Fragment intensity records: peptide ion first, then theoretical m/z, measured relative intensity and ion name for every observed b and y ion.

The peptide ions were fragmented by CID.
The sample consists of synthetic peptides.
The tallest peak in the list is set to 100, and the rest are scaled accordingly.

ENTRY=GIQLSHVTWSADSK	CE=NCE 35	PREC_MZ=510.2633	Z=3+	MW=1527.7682
Mass	intensity	ion
171.113	4	b2
234.145	4	y2
299.171	6	b3
347.164	3	y6^2
349.172	1	y3
397.688	2	y7^2
412.255	3	b4
418.735	14	b8^2
420.209	3	y4
499.287	1	b5
515.751	1	y9^2
555.291	3	b10^2
559.267	11	y10^2
615.809	37	y11^2
636.346	1	b6
648.323	5	b12^2
679.839	100	y12^2
691.839	1	b13^2
693.320	11	y6
735.415	2	b7
794.368	2	y7
836.462	3	b8
END

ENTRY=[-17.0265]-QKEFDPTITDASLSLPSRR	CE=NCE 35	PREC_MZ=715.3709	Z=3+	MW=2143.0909
Mass	intensity	ion
240.134	2	b2
369.177	2	b3
493.791	7	y9^2
516.245	3	b4
601.828	5	y11^2
631.272	17	b5
658.804	3	b12^2
757.420	100	y14^2
758.862	27	b14^2
815.404	17	b15^2
888.468	15	y16^2
952.989	14	y17^2
986.574	1	y9
END

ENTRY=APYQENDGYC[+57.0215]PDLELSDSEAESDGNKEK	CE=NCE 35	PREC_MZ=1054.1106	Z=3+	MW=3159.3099
Mass	intensity	ion
332.160	3	b3
389.190	7	y7^2
404.250	2	y3
460.219	6	b4
489.230	5	y9^2
518.293	6	y4
553.752	2	y10^2
575.315	31	y5
589.262	12	b5
597.268	26	y11^2
654.781	3	y12^2
690.342	10	y6
698.297	12	y13^2
703.305	8	b6
754.839	26	y14^2
777.374	25	y7
818.332	32	b7
819.360	22	y15^2
875.353	30	b8
906.416	19	y8
933.416	6	y17^2
977.453	28	y9
981.942	89	y18^2
1038.416	24	b9
1061.958	18	y19^2
1106.496	13	y10
1143.489	25	y20^2
1172.000	100	y21^2
1193.528	26	y11
1198.447	37	b10
1229.514	26	y22^2
1286.535	58	y23^2
1295.500	2	b11
1308.555	21	y12
1351.056	47	y24^2
1395.587	38	y13
1410.527	19	b12
1415.086	13	y25^2
1496.617	28	y26^2
1507.609	16	b27^2
1508.671	28	y14
1523.611	10	b13
1637.714	8	y15
1652.653	14	b14
1750.798	5	y16
1765.737	6	b15
1852.769	2	b16
1962.877	4	y18
1967.796	4	b17
END

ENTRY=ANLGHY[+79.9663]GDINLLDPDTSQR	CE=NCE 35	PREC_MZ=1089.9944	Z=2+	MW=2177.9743
Mass	intensity	ion
491.257	24	y4
493.252	2	b5
703.337	100	y6
736.281	5	b6
818.364	17	y7
908.330	12	b8
912.402	4	y15^2
931.448	7	y8
940.912	5	y16^2
997.454	7	y17^2
1021.414	8	b9
1044.532	7	y9
1054.476	3	y18^2
1135.457	6	b10
1158.575	9	y10
1248.541	8	b11
1271.659	11	y11
1361.625	23	b12
1386.686	1	y12
1443.707	6	y13
1476.652	93	b13
1686.737	4	y14
1688.732	9	b15
END